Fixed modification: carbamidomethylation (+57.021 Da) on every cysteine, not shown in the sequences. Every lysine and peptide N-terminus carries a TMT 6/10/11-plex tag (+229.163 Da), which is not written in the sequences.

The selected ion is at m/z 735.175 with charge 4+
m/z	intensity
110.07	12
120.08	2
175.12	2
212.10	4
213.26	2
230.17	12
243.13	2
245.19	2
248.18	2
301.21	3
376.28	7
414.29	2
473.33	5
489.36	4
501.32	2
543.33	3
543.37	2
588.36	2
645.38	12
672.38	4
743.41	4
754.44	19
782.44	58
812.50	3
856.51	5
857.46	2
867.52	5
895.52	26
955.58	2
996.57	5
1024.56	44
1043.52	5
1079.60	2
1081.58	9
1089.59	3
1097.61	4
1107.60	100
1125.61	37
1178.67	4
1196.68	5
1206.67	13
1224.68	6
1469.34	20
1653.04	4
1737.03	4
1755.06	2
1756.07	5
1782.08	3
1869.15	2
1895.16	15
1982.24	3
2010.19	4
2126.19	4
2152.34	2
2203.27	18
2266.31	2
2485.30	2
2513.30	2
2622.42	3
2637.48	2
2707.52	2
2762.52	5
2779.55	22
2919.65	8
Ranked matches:
- ALEEANADLEVKIRDWHLK (0.90)
PTMs: only the fixed ones; Molecular formula: C124[13C]12H220N31[15N]3O37; Theoretical neutral mass: 2936.6692 Da; Intensity explained: 20%; Bond coverage: 13 of 18; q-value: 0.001; Source protein: Keratin, type I cytoskeletal 13 (KRT13, P13646)
Annotation:
* 110.07 = imm H
* 230.17 = intact tag
* 245.19 = y2^2
* 301.21 = b1
* 376.28 = y1
* 414.29 = b2
* 489.36 = y2
* 543.33 = b3
* 672.38 = b4
* 743.41 = b5
* 812.50 = y4
* 857.46 = b6
* 1043.52 = b8
* 1469.34 = p^2
* 1653.04 = y9
* 1782.08 = y10
* 1895.16 = y11
* 2010.19 = y12
* 2126.19 = b15
* 2266.31 = y15
* 2637.48 = y18

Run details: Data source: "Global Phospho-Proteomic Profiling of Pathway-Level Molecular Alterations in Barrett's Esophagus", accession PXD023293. The biological material was derived from Homo sapiens. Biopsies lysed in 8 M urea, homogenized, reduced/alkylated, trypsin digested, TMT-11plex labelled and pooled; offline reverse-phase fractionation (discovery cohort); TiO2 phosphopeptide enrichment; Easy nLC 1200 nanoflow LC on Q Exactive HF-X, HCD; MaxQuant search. Conditions of this sample: material: esophageal biopsy; multiplexed: Barrett's esophagus, paired adjacent normal and non-Barrett's control biopsies. Protease: trypsin. These spectra were measured on Q Exactive HF-X. The software merged each recognised isotope cluster into one peak at charge 1.